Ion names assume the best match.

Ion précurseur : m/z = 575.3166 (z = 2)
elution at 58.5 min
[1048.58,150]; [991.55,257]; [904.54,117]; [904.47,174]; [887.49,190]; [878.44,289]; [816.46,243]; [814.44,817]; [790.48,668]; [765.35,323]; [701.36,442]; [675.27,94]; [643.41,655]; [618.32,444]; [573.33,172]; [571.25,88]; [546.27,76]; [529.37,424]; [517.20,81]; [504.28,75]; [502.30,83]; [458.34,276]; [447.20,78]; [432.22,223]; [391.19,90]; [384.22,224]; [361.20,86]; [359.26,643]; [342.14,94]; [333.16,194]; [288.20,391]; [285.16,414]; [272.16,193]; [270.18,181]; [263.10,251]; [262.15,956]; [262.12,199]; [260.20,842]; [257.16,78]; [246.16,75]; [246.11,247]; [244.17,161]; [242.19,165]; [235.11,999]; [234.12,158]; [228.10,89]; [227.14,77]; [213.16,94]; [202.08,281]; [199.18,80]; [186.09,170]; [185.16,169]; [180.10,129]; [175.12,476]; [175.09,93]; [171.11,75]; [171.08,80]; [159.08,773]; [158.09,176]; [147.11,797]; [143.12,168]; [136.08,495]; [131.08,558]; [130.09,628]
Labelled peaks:
y1-NH3 130.09
a2 131.08
internal-AV-CO 143.12
y1 147.11
internal-NA-CO 158.09
b2 159.08
internal-AV 171.11
internal-VL-CO 185.16
internal-NA 186.09
internal-SN 202.08
internal-VL 213.16
b3-H2O 228.10
internal-NF-CO 234.12
y2-H2O 242.19
b3 246.11
y2 260.20
internal-NF 262.12
internal-AVV 270.18
internal-NAV 285.16
internal-FNA 333.16
b4-H2O 342.14
y3 359.26
internal-NAVV 384.22
internal-FNAV 432.22
internal-NFNA 447.20
y4 458.34
y5 529.37
y6 643.41
b7-NH3 675.27
y7 790.48
y8-NH3 887.49
y10 1048.58
Candidates, best first:
1. TGSNFNAVVLK, 0.99
Mods: none
Chemical formula: C51H84N14O16
Calculated monoisotopic mass: 1148.6190 Da
Intensity explained: 55%
Cleavages seen: 10 of 10
Taxon: Cajanus cajan
Observed mass: 1148.619 Da
Order not shown by the fragments: none

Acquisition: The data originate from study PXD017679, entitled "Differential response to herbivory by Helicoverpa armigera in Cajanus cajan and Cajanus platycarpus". Organism(s): Cajanus cajan. The sample: material: leaf. Digestion was done with trypsin. The measurements were made on Q Exactive HF.